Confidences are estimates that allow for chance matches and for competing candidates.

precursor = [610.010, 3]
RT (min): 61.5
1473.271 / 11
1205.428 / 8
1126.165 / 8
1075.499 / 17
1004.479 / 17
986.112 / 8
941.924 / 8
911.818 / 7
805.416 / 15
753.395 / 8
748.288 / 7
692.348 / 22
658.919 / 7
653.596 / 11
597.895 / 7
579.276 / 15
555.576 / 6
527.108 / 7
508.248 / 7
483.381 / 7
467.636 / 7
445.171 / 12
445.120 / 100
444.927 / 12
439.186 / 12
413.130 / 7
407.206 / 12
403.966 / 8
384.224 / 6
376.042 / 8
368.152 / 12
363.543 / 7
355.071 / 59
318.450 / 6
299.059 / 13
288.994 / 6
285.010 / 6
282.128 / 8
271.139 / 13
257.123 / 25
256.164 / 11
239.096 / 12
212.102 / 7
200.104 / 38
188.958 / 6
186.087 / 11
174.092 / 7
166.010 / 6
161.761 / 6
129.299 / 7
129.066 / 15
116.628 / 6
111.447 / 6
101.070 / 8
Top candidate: AGAANAALLAAQILATHDK(+8.01) (0.90)
Molecular formula: C73[13C]6H134N22[15N]2O25 | Monoisotopic mass: 1827.0094 Da | Share of listed intensity explained: 24% | Backbone bonds with an ion: 8 of 18 | Protein: N5-carboxyaminoimidazole ribonucleotide mutase (purE, P0AG19) | Location: 124-142 | Taxon: Escherichia coli | Precursor neutral mass: 1827.008 Da | Stretches of unproven order: A1-G2, N5-L9, A10-I13, H17-K19
Annotated peaks:
407.21: y3
508.25: y4
579.28: y5
692.35: y6
129.07: b2
200.10: b3
271.14: b4
753.40: b9
368.15: b5-NH3
439.19: b6-NH3
101.07: a2

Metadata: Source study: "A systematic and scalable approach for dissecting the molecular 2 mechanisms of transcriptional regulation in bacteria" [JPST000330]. In terms of species, the sample is from Escherichia coli. Cleaved with trypsin. These are HCD spectra acquired on LTQ Orbitrap Elite.